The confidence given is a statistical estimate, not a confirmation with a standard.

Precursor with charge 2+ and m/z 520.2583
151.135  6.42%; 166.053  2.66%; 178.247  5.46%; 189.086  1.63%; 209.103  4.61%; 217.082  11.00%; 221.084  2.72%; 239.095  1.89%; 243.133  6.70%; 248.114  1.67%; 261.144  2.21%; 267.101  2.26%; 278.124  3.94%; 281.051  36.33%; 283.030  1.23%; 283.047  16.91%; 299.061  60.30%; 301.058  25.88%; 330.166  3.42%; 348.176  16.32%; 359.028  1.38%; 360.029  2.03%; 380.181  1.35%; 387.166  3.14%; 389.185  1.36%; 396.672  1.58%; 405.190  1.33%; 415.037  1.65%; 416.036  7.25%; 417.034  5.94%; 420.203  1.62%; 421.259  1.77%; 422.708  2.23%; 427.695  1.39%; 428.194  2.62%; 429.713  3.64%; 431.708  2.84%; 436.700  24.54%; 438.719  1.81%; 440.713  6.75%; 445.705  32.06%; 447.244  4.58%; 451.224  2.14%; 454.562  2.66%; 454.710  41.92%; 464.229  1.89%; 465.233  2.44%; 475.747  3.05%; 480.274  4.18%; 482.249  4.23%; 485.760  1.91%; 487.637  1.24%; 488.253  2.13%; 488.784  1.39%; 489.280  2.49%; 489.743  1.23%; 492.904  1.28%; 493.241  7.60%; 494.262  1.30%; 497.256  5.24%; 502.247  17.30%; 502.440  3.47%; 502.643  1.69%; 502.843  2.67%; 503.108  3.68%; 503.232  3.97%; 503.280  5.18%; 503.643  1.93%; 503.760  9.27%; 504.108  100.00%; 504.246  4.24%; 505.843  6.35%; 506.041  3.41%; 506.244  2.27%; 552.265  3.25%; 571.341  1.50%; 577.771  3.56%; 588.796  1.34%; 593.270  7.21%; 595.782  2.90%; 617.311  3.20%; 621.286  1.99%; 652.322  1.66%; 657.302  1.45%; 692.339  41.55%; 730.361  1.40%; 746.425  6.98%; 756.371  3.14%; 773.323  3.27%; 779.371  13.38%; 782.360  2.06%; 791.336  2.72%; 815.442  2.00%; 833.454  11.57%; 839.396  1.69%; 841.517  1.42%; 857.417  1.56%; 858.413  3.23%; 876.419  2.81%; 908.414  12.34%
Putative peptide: TRM[+15.9949]STVSEL
Assignment confidence: 99%
Formula: C41H74N12O17S
Error: +0.5 ppm
Cleavages seen: 6 of 8
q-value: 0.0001
Species: Homo sapiens
Observed mass: 1038.502 Da
Order taken from the database: T1-R2, S4-T5
Annotation: 261.14 [y2 +EL] | 348.18 [y3 +S] | 447.24 [y4 +V] | 782.36 [y7 +M[+15.9949]ST] | 405.19 [b3 +TRM[+15.9949]] | 593.27 [b5 +ST] | 692.34 [b6 +V] | 779.37 [b7 +S] | 908.41 [b8 +E] | 454.71 [b8²⁺] | 243.13 [y2-H2O] | 330.17 [y3-H2O] | 617.31 [y6-H2O] | 445.71 [b8-H2O²⁺]

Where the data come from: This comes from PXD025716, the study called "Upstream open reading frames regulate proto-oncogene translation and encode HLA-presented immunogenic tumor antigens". The origin of the sample is Homo sapiens. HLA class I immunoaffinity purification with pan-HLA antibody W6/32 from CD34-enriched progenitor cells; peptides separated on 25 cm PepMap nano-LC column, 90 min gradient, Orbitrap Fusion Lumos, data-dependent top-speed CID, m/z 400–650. The sample: material: CD34-enriched hematopoietic progenitor cells from mobilized blood; clinical group: benign (no hematological malignancy); extract: HLA class I peptides (W6/32 immunoaffinity); method: nano-LC-MS/MS, Orbitrap Fusion Lumos, CID, positive. These are peptides measured without any protease digest. The fragments were produced by CID.